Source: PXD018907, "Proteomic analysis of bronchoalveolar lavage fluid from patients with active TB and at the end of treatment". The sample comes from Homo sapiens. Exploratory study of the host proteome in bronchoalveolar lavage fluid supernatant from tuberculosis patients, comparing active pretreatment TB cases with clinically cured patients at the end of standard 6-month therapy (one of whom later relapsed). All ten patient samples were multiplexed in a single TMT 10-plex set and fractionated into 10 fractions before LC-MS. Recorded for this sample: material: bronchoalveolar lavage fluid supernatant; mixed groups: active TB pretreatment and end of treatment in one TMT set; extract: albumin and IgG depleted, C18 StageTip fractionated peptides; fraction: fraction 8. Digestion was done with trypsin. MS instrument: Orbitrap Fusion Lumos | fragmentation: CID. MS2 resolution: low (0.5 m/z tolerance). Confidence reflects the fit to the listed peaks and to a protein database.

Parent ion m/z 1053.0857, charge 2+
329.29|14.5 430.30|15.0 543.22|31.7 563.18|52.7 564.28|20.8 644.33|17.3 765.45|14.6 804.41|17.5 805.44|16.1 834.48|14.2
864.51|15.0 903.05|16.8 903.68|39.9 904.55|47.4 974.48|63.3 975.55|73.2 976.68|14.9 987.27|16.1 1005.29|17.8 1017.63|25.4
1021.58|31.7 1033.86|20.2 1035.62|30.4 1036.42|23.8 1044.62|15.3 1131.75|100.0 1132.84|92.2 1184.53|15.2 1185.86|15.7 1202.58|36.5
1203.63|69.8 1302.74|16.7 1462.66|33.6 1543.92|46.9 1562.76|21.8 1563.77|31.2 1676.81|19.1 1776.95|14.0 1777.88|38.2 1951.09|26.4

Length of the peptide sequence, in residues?
Length: 17 residues.

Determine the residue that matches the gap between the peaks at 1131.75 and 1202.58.
For a gap of 70.83, the match is alanine (A), with residue mass 71.04.

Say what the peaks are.
563.18 = y4, 834.48 = y7, 1131.75 = y10, 1202.58 = y11, 1562.76 = y14, 1776.95 = y16, 329.29 = b1, 430.30 = b2, 543.22 = b3, 644.33 = b4, 804.41 = b5, 903.68 = b6, 974.48 = b7, 1017.63 = y9-17, 1184.53 = b9 or y11-18, 564.28 = y4+i

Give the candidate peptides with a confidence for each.
[TMT6plex]-VTLTC[Carbamidomethyl]VAPLSGVDFQLR 99%

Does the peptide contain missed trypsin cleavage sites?
The peptide contains none.